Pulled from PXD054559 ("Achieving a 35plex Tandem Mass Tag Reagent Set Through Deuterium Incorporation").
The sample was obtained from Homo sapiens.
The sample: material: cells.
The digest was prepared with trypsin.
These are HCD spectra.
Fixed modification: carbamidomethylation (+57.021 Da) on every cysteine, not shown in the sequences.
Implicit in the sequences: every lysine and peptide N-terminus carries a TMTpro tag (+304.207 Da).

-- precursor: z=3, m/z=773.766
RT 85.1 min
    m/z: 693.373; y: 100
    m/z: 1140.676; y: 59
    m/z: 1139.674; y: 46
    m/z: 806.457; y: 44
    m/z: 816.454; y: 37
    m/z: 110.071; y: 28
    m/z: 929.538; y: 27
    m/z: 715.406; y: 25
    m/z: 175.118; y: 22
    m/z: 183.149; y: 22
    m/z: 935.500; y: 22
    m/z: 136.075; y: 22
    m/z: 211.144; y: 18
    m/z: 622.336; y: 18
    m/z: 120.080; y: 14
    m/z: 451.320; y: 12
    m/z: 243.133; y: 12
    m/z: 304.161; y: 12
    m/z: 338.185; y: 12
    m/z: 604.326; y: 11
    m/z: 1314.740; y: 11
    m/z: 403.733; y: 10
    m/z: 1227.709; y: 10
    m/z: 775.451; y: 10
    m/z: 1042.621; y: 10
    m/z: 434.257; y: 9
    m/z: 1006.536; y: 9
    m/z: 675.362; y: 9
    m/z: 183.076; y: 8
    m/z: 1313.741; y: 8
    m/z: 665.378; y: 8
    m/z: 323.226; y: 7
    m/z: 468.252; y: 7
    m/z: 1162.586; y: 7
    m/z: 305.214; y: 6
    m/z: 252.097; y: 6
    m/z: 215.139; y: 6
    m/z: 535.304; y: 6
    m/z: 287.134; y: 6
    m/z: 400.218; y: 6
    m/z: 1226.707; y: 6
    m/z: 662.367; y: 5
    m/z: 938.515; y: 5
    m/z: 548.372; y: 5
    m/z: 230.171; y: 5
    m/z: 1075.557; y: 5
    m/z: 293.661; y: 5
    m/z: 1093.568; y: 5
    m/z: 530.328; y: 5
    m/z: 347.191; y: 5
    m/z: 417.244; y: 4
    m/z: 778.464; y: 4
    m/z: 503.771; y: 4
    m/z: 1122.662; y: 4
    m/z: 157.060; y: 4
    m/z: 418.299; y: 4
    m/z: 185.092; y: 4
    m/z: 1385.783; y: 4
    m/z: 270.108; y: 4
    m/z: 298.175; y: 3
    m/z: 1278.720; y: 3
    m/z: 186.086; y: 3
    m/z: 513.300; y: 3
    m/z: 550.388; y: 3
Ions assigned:
| m/z | ion |
|---|---|
| 175.118 | y1 |
| 183.149 | int PL-CO |
| 185.092 | int SP |
| 186.086 | int GQ |
| 211.144 | int PL |
| 215.139 | int LT |
| 243.133 | int LE |
| 287.134 | y2-NH3 |
| 298.175 | int SPL |
| 304.161 | y2 |
| 305.214 | tag ion |
| 400.218 | y3-NH3 |
| 417.244 | y3 |
| 434.257 | b1 |
| 513.300 | y4-NH3 |
| 530.328 | y4 |
| 535.304 | b2 |
| 604.326 | b3-H2O |
| 622.336 | b3 |
| 665.378 | a4 |
| 675.362 | b4-H2O |
| 693.373 | b4 |
| 715.406 | y6 |
| 778.464 | a5 |
| 806.457 | b5 |
| 816.454 | y7 |
| 929.538 | y8 |
| 935.500 | b6 |
| 1006.536 | b7 |
| 1042.621 | y9 |
| 1075.557 | b8-H2O |
| 1093.568 | b8 |
| 1139.674 | y10 |
| 1140.676 | y10 iso1 |
| 1162.586 | b9-H2O |
| 1226.707 | y11 |
| 1313.741 | y12 |
| 1314.740 | y12 iso1 |
Match: ETSALEASSPLLTGQILER [99%]
Modified residues: only the fixed ones | Formula: C94[13C]7H172N24[15N]2O35 | Share of listed intensity explained: 75% | Bond coverage: 17 of 18 | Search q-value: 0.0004 | Protein match: Conserved oligomeric Golgi complex subunit 2 (COG2, Q14746) | Protein positions: 154-172 | Species: Homo sapiens | Order not shown by the fragments: G14-Q15